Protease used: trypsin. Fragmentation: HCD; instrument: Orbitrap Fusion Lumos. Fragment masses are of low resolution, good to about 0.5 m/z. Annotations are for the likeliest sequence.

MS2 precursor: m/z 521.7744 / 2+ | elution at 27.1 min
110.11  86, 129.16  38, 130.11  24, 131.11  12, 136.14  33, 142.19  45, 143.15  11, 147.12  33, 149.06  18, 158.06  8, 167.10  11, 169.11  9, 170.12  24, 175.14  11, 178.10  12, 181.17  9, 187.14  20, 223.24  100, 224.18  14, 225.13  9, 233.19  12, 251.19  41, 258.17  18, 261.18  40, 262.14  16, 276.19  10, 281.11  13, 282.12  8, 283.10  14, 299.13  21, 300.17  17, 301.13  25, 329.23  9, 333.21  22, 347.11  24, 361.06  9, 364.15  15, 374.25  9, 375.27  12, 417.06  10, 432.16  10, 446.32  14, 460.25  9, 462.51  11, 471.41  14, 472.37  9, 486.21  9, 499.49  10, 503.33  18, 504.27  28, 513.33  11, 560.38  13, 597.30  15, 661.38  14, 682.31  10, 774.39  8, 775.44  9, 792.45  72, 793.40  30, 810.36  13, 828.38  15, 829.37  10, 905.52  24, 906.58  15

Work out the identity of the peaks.
129.16: y1-H2O, 147.12: y1, 223.24: a2, 233.19: b2-H2O, 251.19: b2, 258.17: y2-H2O, 276.19: y2, 333.21: y3, 364.15: b3-H2O, 446.32: y4, 560.38: y5, 597.30: b5, 661.38: y6, 774.39: y7-H2O, 775.44: y7-NH3, 792.45: y7, 793.40: y7 M+1, 905.52: y8, 906.58: y8 M+1

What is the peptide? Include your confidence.
HIMTNLGEK
Probability: 0.99